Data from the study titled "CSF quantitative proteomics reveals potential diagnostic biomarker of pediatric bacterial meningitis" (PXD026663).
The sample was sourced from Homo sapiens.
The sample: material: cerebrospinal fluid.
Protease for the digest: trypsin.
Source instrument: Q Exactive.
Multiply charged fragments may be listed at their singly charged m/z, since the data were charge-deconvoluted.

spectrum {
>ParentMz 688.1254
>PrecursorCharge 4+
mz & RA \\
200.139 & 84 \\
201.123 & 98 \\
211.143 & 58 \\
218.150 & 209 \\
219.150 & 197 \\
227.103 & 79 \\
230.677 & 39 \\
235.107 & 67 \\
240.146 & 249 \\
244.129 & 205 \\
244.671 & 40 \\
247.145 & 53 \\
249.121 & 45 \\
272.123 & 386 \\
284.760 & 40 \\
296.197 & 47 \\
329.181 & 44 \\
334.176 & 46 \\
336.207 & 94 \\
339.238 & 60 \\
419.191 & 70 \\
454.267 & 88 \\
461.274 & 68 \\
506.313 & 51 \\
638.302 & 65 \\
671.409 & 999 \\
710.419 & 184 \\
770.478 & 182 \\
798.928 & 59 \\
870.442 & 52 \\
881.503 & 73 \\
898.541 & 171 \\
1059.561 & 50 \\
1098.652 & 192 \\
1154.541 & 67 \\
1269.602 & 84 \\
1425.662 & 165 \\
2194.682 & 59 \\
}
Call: (cam)-VDFTLSSERDFALLSLQVPLKDAK
P(correct): 35%
Next best: nothing close
Neutral mass: 2748.472 Da
Fragment assignments: 671.409 (y6); 272.123 (b2); 218.150 (y2); 244.129 (a2); 1098.652 (y10); 770.478 (y7); 898.541 (y8); 1425.662 (b12); 201.123 (y2-NH3); 336.207 (y6++); 454.267 (int(PLKD)); 200.139 (y2-H2O); 881.503 (y8-NH3); 419.191 (b3); 461.274 (y4); 339.238 (int(PLK)); 211.143 (int(PL)); 506.313 (y9++); 329.181 (int(SLQ))